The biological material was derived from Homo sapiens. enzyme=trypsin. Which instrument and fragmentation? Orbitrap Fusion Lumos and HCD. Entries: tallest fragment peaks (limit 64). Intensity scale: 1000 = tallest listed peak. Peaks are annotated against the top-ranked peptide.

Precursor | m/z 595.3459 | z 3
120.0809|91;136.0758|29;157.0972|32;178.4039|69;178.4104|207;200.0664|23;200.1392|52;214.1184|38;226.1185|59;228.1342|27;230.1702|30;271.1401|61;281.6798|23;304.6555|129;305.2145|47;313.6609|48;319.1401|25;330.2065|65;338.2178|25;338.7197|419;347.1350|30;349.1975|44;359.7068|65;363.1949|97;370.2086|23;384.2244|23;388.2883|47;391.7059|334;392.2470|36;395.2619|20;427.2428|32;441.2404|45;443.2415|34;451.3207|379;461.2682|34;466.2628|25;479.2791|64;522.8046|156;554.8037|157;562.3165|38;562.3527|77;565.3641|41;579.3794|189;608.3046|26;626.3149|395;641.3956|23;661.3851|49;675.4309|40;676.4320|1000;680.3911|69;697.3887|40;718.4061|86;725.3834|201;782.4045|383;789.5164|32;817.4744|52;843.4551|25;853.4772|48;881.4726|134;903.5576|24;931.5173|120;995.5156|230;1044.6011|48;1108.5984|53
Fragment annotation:
451.32,y(1)
579.38,y(2)
676.43,y(3)
338.72,y(3)^2
789.52,y(4)
395.26,y(4)^2
903.56,y(5)
392.25,b(1)
479.28,b(2)
626.31,b(3)
725.38,b(4)
782.40,b(5)
881.47,b(6)
995.52,b(7)
1108.60,b(8)
562.35,y(2)-NH3
281.68,y(2)-NH3^2
330.21,y(3)-NH3^2
461.27,b(2)-H2O
562.32,b(3)-CH4SO
608.30,b(3)-H2O
661.39,b(4)-CH4SO
718.41,b(5)-CH4SO
817.47,b(6)-CH4SO
931.52,b(7)-CH4SO
1044.60,b(8)-CH4SO
697.39,a(4)
853.48,a(6)
157.10,internal VG
200.14,internal NL-CO
214.12,internal VN
226.12,internal PQ
228.13,internal NL
271.14,internal GVN
370.21,internal VGVN
384.22,internal GVNL
305.21,tag ion
Suggested sequence: [TMTpro]-SSM[Oxidation]VGVNLPQK[TMTpro]
Match confidence: very strong, 99%
Formula: C65[13C]14H136N16[15N]4O23S
Calculated monoisotopic mass: 1783.0159 Da
Precursor error: -0.0 ppm
Cleavages seen: 10 of 10
Protein match: Phosphoglycerate kinase 1 (PGK1, P00558)
Termini: one end was not made by the enzyme